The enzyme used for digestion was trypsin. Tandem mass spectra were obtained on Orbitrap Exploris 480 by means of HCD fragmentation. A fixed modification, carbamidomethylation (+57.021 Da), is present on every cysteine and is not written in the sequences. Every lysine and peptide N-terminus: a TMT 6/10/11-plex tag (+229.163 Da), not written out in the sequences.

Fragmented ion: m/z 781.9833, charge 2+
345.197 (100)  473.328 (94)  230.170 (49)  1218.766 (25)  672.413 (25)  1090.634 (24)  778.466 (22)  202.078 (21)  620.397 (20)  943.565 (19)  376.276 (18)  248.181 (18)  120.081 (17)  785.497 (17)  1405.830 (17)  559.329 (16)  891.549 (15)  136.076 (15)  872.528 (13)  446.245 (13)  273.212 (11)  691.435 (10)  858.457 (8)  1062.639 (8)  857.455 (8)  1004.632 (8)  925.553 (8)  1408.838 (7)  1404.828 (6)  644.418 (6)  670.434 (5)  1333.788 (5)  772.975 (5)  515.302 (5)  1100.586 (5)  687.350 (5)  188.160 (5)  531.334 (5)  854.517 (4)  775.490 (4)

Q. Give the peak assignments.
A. y1 = 376.28 | y2 = 473.33 | y3 = 620.40 | y4 = 691.44 | y5 = 778.47 | y6 = 891.55 | y7 = 1004.63 | y9 = 1218.77 | b1 = 345.20 | b2 = 446.25 | b3 = 559.33 | b4 = 672.41 | b5 = 785.50 | b6 = 872.53 | b7 = 943.57 | b8 = 1090.63 | b6-H2O = 854.52 | b7-H2O = 925.55 | a3 = 531.33 | a4 = 644.42 | a8 = 1062.64 | precursor-H2O²⁺ = 772.98 | immonium F = 120.08 | cleaved tag = 230.17

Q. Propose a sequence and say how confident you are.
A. {"N(+0.98)TILLSAFPK": 0.99}

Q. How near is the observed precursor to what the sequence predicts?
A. Using the theoretical m/z of 781.9815, one obtains an error of +2.3 ppm.

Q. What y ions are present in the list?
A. y1, y2, y3, y4, y5, y6, y7 and y9.